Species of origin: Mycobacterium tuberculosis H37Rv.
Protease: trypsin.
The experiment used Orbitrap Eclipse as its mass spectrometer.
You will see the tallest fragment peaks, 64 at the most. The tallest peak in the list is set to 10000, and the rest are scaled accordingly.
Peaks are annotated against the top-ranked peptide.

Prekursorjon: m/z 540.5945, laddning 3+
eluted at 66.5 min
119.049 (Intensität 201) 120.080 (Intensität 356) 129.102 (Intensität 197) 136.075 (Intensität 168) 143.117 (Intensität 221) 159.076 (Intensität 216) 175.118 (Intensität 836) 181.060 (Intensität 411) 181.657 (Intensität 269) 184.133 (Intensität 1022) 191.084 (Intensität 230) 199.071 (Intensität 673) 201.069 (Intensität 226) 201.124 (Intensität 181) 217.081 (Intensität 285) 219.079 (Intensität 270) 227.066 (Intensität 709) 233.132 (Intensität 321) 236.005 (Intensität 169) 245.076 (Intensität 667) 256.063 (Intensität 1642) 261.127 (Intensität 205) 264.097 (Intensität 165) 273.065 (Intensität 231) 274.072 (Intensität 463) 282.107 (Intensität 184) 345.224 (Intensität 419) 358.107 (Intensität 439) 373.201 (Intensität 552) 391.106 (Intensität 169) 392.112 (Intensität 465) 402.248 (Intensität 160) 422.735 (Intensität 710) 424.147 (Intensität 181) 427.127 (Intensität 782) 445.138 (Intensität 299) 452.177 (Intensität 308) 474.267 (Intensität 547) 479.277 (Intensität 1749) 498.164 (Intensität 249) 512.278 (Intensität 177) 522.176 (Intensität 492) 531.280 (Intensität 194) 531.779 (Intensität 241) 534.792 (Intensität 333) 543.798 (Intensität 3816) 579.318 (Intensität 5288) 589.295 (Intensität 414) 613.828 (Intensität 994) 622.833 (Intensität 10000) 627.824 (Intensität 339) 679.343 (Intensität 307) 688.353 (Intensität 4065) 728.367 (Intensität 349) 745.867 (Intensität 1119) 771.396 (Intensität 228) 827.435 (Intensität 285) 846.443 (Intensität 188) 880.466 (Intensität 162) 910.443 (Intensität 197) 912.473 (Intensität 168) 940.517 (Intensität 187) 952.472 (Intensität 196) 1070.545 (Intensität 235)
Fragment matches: y(1) +R (175.118), y(3) +VA (345.224), y(4) +E (474.267), y(5) +D (589.295), y(6)++ +R (373.201), y(7)++ +V (422.735), y(8)++ +L (479.277), y(9)++ +E (543.798), y(10)++ +A (579.318), y(11)++ +S (622.833), y(12)++ +M (688.353), y(13)++ +D (745.867), b(2) +ED (245.076), y(6)-NH3 (728.367), y(7)-NH3 (827.435), y(8)-NH3 (940.517), y(9)-H2O++ (534.792), y(11)-H2O++ (613.828), y(12)-H2O++ (679.343), b(2)-H2O (227.066), b(3)-H2O (358.107), b(4)-H2O (445.138), a(2) (217.081), int(SA) (159.076), int(MS-CO) (191.084), int(MS-H2O) (201.069), int(MS) (219.079)
Likeliest peptide: EDMSAELVRDEVAR [near certain, 99%]
Modifications: none | Calculated monoisotopic mass: 1618.7621 Da | Matched intensity: 74% | Bonds covered: 12 of 13 | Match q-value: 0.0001 | Protein: Phosphomethylpyrimidine synthase (thiC, P9WG79) | Protein positions: 103-116 | Taxon: Mycobacterium tuberculosis | Measured neutral mass: 1618.762 Da | Order taken from the database: V12-A13